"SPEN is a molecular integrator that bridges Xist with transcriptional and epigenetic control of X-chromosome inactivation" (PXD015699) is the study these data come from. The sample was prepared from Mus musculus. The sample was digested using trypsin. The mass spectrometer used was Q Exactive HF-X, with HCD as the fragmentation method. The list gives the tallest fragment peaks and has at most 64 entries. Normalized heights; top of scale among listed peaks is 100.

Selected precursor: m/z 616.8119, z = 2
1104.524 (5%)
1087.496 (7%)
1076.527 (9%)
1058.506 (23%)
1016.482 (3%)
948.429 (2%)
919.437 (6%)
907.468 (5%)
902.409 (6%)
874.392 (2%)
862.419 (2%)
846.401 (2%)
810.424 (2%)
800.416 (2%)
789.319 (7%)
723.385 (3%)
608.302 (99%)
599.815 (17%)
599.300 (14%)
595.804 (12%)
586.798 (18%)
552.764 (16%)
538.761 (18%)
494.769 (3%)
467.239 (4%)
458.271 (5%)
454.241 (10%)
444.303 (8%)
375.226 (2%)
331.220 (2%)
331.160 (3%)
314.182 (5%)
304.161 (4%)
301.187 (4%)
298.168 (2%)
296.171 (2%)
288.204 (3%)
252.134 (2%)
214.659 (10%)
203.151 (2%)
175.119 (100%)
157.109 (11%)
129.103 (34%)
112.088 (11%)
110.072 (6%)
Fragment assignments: y1 +R = 175.119, y2 +R = 331.220, y3 +I = 444.303, y7 = 862.419, y8 +G = 919.437, y10 +GQ = 1104.524, y10^2 = 552.764, b3 +KGQ = 314.182, b8 = 789.319, b9 +I = 902.409, b10 +R = 1058.506, y1-18 = 157.109, y10-17 = 1087.496, b3-18 = 296.171, precursor-17^2 = 608.302, imm. R-17 = 112.088
Candidate sequences:
#1 KGQGGECEIRR, probability 0.99
Chemical formula: C48H85N19O17S
Calculated mass: 1231.6092 Da
Mass error: +0.1 ppm
Explained intensity: 60%
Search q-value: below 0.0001